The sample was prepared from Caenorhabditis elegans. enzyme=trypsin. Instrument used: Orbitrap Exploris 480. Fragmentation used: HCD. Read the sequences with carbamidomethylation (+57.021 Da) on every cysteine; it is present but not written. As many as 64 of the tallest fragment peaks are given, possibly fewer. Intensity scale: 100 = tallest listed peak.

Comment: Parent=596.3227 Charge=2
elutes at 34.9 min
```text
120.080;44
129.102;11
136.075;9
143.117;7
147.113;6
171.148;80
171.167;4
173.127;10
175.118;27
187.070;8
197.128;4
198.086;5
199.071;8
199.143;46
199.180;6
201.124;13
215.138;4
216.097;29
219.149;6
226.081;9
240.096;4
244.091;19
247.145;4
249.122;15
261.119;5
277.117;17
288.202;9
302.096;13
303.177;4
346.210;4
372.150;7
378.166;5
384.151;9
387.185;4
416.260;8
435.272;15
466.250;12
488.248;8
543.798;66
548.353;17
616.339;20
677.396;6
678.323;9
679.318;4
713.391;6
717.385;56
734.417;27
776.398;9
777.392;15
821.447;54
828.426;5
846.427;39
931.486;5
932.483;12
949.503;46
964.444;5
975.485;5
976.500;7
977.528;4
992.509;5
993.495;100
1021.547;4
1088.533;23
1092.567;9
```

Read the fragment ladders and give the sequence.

Neutral mass 1190.631 Da (precursor m/z 596.3227, 2+).

The y ladder begins at 19.018 (water plus a proton) and is read from the C-terminus:
y1 175.118: +156.100 = R
y2 303.177: +128.059 = Q
y3 416.260: +113.083 = L/I
y5 616.339: +200.079 = tentatively A + E, order unknown
y6 717.385: +101.046 = T
y7 846.427: +129.042 = E
y8 993.495: +147.068 = F
y9 1092.567: +99.072 = V
Delta (MH+ - last y): 99.07 = V

b series | from N-terminus | start H+ (1.007):
b2 199.143: +198.136 = a gap consistent with V + V
b3 346.210: +147.067 = F

Partial sequence: VVFET[200.079]LQR. Read L as L or I.

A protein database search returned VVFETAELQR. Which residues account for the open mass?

AE weighs 200.080, for the gap of 200.079.
Calculated mass 1190.630 Da; observed 1190.631 Da.

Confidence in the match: 0.99
Assigned peaks:
Imm-F	120.080
a2	171.148
y1	175.118
b2	199.143
internal-VF-CO	219.149
internal-VF	247.145
internal-FE-CO	249.122
internal-FE	277.117
y2	303.177
b3	346.210
internal-FET	378.166
y3	416.260
y8-H2O++	488.248
y5	616.339
y6	717.385
y7	846.427
y8-H2O	975.485
y8	993.495
y9	1092.567